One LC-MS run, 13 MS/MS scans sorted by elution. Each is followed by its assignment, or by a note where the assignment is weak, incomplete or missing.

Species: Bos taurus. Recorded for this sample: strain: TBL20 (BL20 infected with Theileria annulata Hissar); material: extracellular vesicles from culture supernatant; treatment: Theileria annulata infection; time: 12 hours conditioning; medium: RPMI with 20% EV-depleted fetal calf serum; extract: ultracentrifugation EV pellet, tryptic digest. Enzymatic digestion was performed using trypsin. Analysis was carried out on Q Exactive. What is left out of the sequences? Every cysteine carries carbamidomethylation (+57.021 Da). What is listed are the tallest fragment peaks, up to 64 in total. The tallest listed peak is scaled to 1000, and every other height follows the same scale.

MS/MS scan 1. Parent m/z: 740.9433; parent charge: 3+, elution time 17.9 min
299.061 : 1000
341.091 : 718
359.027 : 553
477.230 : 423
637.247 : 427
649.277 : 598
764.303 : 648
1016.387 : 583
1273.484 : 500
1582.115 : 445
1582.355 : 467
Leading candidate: QSCEEENAGAEDHDGDGEGSK
ID confidence: strong
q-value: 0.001
Fragment matches:
477.230: y5+
637.247: y13++
649.277: y7+
764.303: y8+
1016.387: y10+
1273.484: y13+

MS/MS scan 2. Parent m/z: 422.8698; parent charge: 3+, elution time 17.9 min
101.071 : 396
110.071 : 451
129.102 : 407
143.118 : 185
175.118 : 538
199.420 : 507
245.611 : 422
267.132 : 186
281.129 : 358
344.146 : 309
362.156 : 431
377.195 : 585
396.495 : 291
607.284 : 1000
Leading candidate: SHHQAVTEAMR
ID confidence: very strong
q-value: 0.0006
Fragment matches:
101.071: imm Q
110.071: imm H
175.118: y1+
245.611: b4++
281.129: b5++
344.146: b3-H2O+
362.156: b3+
377.195: y3+
607.284: y5+

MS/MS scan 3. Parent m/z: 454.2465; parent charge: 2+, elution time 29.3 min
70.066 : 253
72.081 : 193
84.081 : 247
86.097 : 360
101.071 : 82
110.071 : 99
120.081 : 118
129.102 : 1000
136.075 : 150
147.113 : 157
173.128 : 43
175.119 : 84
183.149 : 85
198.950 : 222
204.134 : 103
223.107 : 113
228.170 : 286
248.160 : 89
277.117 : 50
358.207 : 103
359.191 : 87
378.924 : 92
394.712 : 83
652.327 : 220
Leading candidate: no peptide assigned

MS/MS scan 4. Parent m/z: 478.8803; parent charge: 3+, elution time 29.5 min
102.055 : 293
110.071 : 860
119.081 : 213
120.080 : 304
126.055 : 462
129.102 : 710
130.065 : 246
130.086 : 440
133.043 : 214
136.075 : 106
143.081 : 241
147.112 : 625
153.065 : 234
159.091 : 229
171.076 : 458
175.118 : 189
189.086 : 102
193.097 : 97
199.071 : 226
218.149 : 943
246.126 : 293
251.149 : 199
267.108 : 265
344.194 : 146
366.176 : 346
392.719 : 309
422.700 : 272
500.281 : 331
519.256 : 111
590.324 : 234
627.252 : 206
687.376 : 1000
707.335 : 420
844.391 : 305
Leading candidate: ESTCIHSTWDAK
ID confidence: strong
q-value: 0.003
Fragment matches:
102.055: a1+
110.071: imm H
129.102: y1-H2O+
130.086: y1-NH3+
133.043: imm C(cam)
147.112: y1+
159.091: imm W
189.086: a2+
199.071: b2-H2O+
218.149: y2+
251.149: int IH
422.700: y7++
519.256: y4+
707.335: y6+
844.391: y7+

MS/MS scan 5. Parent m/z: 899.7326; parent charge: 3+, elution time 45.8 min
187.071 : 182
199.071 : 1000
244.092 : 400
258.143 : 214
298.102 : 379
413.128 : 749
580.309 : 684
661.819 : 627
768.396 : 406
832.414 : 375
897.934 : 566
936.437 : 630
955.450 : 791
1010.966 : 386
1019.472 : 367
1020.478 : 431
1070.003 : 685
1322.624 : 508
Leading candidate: EGEDQTQDMELVETRPSGDGTFQK
ID confidence: strong
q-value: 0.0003
Fragment matches:
187.071: b2+
244.092: int DQ
258.143: y2-NH3+
298.102: b3-H2O+
413.128: b4-H2O+
580.309: y5+
661.819: y12++
832.414: y15++
897.934: y16++
936.437: y9+
955.450: y17++
1010.966: y18-NH3++
1019.472: y18++
1070.003: y19++
1322.624: y12+

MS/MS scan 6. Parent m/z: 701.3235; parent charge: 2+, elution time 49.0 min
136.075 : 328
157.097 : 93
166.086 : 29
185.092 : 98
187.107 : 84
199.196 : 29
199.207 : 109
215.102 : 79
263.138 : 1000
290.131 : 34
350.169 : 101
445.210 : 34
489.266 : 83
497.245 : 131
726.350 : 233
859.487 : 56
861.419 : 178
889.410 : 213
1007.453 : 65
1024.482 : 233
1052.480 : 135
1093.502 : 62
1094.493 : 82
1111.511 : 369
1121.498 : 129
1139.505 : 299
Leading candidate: VYSCM(ox)NNKLEK
ID confidence: weak
Fragment matches:
136.075: imm Y
263.138: b2+
350.169: b3+
1052.480: y8+
1121.498: y9-H2O+
1139.505: y9+

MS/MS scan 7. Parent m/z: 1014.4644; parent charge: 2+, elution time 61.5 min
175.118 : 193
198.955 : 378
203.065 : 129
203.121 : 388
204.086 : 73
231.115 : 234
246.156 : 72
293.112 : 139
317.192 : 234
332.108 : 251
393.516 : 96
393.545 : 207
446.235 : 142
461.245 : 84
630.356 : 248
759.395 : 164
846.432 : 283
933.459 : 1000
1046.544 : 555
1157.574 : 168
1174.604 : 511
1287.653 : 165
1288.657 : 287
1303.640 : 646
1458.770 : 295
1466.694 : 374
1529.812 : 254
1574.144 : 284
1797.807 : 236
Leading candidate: no reliable match

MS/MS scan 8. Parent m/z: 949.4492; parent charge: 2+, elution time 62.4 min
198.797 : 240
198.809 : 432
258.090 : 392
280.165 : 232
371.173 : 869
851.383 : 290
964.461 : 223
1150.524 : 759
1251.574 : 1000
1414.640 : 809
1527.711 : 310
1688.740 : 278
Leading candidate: LPCLYTGEITTACWGR
ID confidence: strong
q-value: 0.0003
Fragment matches:
258.090: int PC
371.173: b3+
851.383: y7+
964.461: y8+
1150.524: y10+
1251.574: y11+
1414.640: y12+
1527.711: y13+

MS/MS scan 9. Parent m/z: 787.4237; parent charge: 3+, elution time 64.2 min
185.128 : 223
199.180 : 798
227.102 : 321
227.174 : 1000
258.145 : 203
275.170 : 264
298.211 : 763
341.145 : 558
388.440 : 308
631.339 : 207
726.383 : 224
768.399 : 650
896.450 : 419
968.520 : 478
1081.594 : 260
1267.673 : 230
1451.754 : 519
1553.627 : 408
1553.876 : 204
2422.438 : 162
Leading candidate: LLALGTPENPSWLSIHLQDQK
ID confidence: very strong
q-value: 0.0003
Fragment matches:
185.128: int LA
199.180: a2+
227.102: int PE
227.174: b2+
258.145: y2-NH3+
275.170: y2+
298.211: b3+
341.145: int PEN
631.339: y5+
726.383: y12++
768.399: y6+
896.450: y15++
968.520: y8+
1081.594: y9+
1267.673: y10+
1451.754: y12+

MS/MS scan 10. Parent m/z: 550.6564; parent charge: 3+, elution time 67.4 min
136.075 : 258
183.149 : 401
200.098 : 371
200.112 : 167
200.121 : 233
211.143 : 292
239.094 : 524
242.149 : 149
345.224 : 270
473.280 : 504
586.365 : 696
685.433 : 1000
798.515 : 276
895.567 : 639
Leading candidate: EVLQEGVPLVLQGLR
ID confidence: strong
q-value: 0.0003
Fragment matches:
183.149: int PL-CO
211.143: int PL
242.149: int LQ
345.224: y3+
473.280: y4+
586.365: y5+
685.433: y6+
798.515: y7+
895.567: y8+

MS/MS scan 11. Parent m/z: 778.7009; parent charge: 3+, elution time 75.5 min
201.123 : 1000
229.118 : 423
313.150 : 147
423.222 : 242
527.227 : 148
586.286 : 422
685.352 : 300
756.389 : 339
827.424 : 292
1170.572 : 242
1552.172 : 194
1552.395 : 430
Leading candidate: DLDPTNMTYITNQAAVYFEK
ID confidence: strong
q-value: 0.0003
Fragment matches:
201.123: a2+
229.118: b2+
313.150: int PTN
423.222: y3+
586.286: y4+
685.352: y5+
756.389: y6+
827.424: y7+
1170.572: y10+

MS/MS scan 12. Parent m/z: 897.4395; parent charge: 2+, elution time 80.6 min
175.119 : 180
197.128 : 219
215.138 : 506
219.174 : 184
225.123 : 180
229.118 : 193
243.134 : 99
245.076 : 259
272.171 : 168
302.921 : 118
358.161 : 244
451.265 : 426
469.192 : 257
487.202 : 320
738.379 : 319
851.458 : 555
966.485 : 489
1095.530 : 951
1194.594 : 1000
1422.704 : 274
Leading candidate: EIEDIVEDITADYIR
ID confidence: very strong
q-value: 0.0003
Fragment matches:
175.119: y1+
215.138: a2+
225.123: b2-H2O+
229.118: int DI
243.134: b2+
245.076: int ED
358.161: int IED
451.265: y3+
469.192: b4-H2O+
487.202: b4+
738.379: y6+
851.458: y7+
966.485: y8+
1095.530: y9+
1194.594: y10+
1422.704: y12+

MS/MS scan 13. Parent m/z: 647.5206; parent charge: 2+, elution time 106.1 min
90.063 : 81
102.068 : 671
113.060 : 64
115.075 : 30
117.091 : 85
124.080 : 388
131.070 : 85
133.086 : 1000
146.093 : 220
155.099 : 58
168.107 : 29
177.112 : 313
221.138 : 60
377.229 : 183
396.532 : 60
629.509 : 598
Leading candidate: unknown